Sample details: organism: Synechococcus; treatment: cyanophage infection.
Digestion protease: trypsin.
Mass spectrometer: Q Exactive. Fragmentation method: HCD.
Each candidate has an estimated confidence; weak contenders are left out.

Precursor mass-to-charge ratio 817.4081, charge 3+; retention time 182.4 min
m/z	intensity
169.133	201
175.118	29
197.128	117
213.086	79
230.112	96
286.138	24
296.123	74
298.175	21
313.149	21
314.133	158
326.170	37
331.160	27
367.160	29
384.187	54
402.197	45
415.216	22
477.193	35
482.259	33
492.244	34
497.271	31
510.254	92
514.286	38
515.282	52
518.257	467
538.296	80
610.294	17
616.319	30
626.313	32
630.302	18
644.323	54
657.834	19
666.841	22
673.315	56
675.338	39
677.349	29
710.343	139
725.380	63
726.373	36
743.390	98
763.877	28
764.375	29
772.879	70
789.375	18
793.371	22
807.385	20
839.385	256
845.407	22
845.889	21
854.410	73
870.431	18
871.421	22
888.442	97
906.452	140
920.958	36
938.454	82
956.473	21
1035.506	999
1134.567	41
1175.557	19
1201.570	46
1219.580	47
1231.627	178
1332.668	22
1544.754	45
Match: TQTAIEVYPDTPVPVEGDYSLR
Est. probability: 99%
Close rivals: n/a
Elemental formula: C109H168N26O38
Theoretical neutral mass: 2449.2013 Da
Precursor mass error: +0.5 ppm
Share of listed intensity explained: 88%
Precursor neutral mass: 2449.202 Da
Order taken from the database: T1-Q2, P9-D10, G17-D18, Y19-L21
Annotation: int. PV-CO at 169.133, y1 at 175.118, int. PV at 197.128, b2-NH3 at 213.086, b2 at 230.112, int. VEG at 286.138, int. TPV at 298.175, b3-H2O at 313.149, b3-NH3 at 314.133, int. PVE at 326.170, b3 at 331.160, b4-H2O at 384.187, b4 at 402.197, int. TAIE at 415.216, int. YPDT at 477.193, b5-H2O at 497.271, int. PDTPV at 510.254, b5 at 515.282, y9^2 at 518.257, y4 at 538.296, y11^2 at 616.319, b6-H2O at 626.313, b6 at 644.323, y12-H2O^2 at 657.834, y12^2 at 666.841, y6 at 710.343, b7-H2O at 725.380, b7 at 743.390, y14-H2O^2 at 763.877, y14-H2O^2 13C at 764.375, y14^2 at 772.879, y7 at 839.385, y15-H2O^2 at 845.407, y15^2 at 854.410, b8-H2O at 888.442, b8 at 906.452, y8 at 938.454, y9 at 1035.506, y10 at 1134.567, b11-H2O at 1201.570, b11 at 1219.580, y11 at 1231.627, y12 at 1332.668, y14 at 1544.754